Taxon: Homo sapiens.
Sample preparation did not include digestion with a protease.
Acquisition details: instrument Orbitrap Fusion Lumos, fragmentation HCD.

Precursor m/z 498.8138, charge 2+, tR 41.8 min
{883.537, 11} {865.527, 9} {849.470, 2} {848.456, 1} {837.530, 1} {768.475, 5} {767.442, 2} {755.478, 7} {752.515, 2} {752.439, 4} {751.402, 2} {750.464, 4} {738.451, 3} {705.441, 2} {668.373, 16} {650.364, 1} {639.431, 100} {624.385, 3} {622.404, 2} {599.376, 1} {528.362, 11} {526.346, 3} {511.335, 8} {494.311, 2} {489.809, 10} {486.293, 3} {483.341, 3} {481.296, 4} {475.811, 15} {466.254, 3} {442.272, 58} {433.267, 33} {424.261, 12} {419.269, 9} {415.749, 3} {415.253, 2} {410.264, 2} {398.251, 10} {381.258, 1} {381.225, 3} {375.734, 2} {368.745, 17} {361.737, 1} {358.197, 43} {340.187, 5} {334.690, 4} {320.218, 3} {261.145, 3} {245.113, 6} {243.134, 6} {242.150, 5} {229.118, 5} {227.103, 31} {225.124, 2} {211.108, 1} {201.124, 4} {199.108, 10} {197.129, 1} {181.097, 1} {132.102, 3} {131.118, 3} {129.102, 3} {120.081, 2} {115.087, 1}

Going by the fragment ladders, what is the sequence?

Neutral precursor mass: 995.613 Da, from m/z 498.8138 at charge 2+.

The y ladder begins at 19.018 (water plus a proton) and is read from the C-terminus:
y1 132.102: +113.084 = L/I
y2 261.145: +129.043 = E
y3 358.197: +97.052 = P
y4 486.293: +128.096 = K
y5 599.376: +113.083 = L/I
y6 755.478: +156.102 = R
y7 883.537: +128.059 = Q
MH+ - last y ion: 113.08 = L/I

In the b series, reading runs from the N-terminus and begins at a proton (1.007):
b2 242.150: +241.143 = tentatively L/I + Q, order unknown
b3 398.251: +156.101 = R
b4 511.335: +113.084 = L/I
b5 639.431: +128.096 = K
b7 865.527: +226.096 = tentatively E + P, order unknown
From the final b ion to the full peptide (MH+, water subtracted): 113.08 = L/I

LQRLKPEI matches; calculated mass 995.613 Da. The mass differences alone cannot distinguish L from I.

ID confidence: firm
Ions assigned: 132.102 -> y1 | 199.108 -> int PE-CO | 225.124 -> b2-NH3 | 227.103 -> int PE | 242.150 -> b2 | 243.134 -> y2-H2O | 261.145 -> y2 | 320.218 -> b5^2+ | 340.187 -> y3-H2O | 358.197 -> y3 | 368.745 -> b6^2+ | 381.225 -> b3-NH3 | 398.251 -> b3 | 424.261 -> b7-H2O^2+ | 433.267 -> b7^2+ | 442.272 -> y7^2+ | 483.341 -> a4 | 486.293 -> y4 | 489.809 -> precursor-H2O^2+ | 494.311 -> b4-NH3 | 511.335 -> b4 | 526.346 -> int QRLK | 599.376 -> y5 | 622.404 -> b5-NH3 | 639.431 -> b5 | 738.451 -> y6-NH3 | 755.478 -> y6 | 837.530 -> a7 | 865.527 -> b7 | 883.537 -> y7